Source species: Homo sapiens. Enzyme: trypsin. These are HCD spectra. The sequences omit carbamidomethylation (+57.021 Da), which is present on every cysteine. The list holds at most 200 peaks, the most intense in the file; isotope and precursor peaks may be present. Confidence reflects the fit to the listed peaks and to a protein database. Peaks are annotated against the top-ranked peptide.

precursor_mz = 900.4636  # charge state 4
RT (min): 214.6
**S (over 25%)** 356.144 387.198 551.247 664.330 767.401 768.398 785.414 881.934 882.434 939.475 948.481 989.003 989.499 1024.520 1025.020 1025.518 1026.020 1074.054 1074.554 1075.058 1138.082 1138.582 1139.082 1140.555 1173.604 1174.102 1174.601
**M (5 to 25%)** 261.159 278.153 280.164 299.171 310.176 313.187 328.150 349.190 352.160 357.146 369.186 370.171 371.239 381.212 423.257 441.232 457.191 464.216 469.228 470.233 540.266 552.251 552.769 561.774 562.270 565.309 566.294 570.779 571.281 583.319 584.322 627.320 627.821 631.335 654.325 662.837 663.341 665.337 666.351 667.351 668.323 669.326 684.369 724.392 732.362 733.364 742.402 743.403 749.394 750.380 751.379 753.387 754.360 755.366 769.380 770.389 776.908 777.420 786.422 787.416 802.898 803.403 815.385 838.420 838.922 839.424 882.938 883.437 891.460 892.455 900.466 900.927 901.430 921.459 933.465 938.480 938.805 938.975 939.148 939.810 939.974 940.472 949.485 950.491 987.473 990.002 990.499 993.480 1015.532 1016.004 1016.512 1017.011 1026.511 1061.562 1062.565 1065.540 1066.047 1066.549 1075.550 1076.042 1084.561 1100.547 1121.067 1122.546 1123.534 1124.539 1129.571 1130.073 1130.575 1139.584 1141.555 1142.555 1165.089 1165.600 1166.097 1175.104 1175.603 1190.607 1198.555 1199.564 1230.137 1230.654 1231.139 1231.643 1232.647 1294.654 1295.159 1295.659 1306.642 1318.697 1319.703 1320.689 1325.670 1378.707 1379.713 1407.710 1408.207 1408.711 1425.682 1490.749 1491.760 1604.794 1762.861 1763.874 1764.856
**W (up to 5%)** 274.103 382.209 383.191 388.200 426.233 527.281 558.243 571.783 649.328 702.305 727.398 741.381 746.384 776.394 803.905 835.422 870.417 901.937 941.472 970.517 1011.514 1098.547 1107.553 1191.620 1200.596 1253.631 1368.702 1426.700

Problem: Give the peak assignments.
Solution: 278.153 is y2 +MK, 349.190 is y3 +A, 464.216 is y4 +D, 551.247 is y5 +S, 664.330 is y6 +I, 777.420 is y7 +I, 891.460 is y8 +N, 948.481 is y9 +G, 1061.562 is y10 +I, 1190.607 is y11 +E, 1318.697 is y12 +K, 1490.749 is y14 +GD, 1604.794 is y15 +N, 802.898 is y15^2, 838.420 is y16^2 +A, 1762.861 is y17 +S, 881.934 is y17^2, 938.480 is y18^2 +I, 989.003 is y19^2 +T, 1024.520 is y20^2 +A, 1074.054 is y21^2 +V, 1138.082 is y22^2 +Q, 1173.604 is y23^2 +A, 1230.137 is y24^2 +I, 1294.654 is y25^2 +E, 1407.710 is y27^2 +PE, 387.198 is b3 +[+43.0058]-QSK, 583.319 is b5 +PV, 684.369 is b6 +T, 785.414 is b7 +T, 1011.514 is b9 +PE, 1140.555 is b10 +E, 570.779 is b10^2, 1253.631 is b11 +I, 627.320 is b11^2, 662.837 is b12^2 +A, 776.394 is b14^2 +QV, 1016.004 is y20-NH3^2, 1065.540 is y21-NH3^2, 1129.571 is y22-NH3^2, 1165.089 is y23-NH3^2, 369.186 is b3-H2O, 370.171 is b3-NH3, 565.309 is b5-H2O, 566.294 is b5-NH3, 666.351 is b6-H2O, 767.401 is b7-H2O, 1122.546 is b10-H2O, 1123.534 is b10-NH3, 561.774 is b10-H2O^2, 654.325 is b12-NH3^2, 803.403 is b15-NH3^2, 989.499 is b19-NH3^2, 900.466 is precursor^4, 274.103 is int(SDA), 299.171 is int(AQV), 313.187 is int(SKP), 328.150 is int(TPE), 356.144 is int(PEE), 457.191 is int(TPEE), 469.228 is int(PEEI), 540.266 is int(PEEIA), 668.323 is int(PEEIAQ), 357.146 is int(PEE) M+1, 388.200 is b3 M+1, 470.233 is int(PEEI) M+1, 552.251 is y5 M+1, 571.281 is b10^2 M+1, 571.783 is b10^2 M+2, 584.322 is b5 M+1, 627.821 is b11^2 M+1, 663.341 is b12^2 M+1, 665.337 is y6 M+1, 667.351 is b6-H2O M+1, 669.326 is int(PEEIAQ) M+1, 768.398 is b7-H2O M+1, 786.422 is b7 M+1, 803.905 is b15-NH3^2 M+1, 838.922 is y16^2 M+1, 839.424 is y16^2 M+2, 882.434 is y17^2 M+1, 882.938 is y17^2 M+2, 883.437 is y17^2 M+3, 938.975 is y18^2 M+1, 939.475 is y18^2 M+2, 939.974 is y18^2 M+3, 949.485 is y9 M+1, 950.491 is y9 M+2, 990.002 is b19-NH3^2 M+1, 990.499 is b19-NH3^2 M+2, 1016.512 is y20-NH3^2 M+1, 1017.011 is y20-NH3^2 M+2, 1025.020 is y20^2 M+1, 1025.518 is y20^2 M+2, 1026.020 is y20^2 M+3, 1062.565 is y10 M+1, 1066.047 is y21-NH3^2 M+1, 1066.549 is y21-NH3^2 M+2, 1074.554 is y21^2 M+1, 1075.058 is y21^2 M+2, 1075.550 is y21^2 M+3, 1124.539 is b10-NH3 M+1, 1130.073 is y22-NH3^2 M+1, 1130.575 is y22-NH3^2 M+2, 1138.582 is y22^2 M+1, 1139.082 is y22^2 M+2, 1139.584 is y22^2 M+3, 1141.555 is b10 M+1, 1142.555 is b10 M+2, 1165.600 is y23-NH3^2 M+1, 1166.097 is y23-NH3^2 M+2, 1174.102 is y23^2 M+1, 1174.601 is y23^2 M+2, 1175.104 is y23^2 M+3, 1191.620 is y11 M+1, 1295.159 is y25^2 M+1, 1295.659 is y25^2 M+2, 1319.703 is y12 M+1, 1408.207 is y27^2 M+1, 1408.711 is y27^2 M+2, 1491.760 is y14 M+1, 1763.874 is y17 M+1

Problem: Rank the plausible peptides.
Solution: [+43.0058]-QSKPVTTPEEIAQVATISANGDKEIGNIISDAMK
Conf.: very strong, 99%
Not ruled out: -

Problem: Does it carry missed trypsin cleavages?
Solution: 1, on the C-terminal side of K23.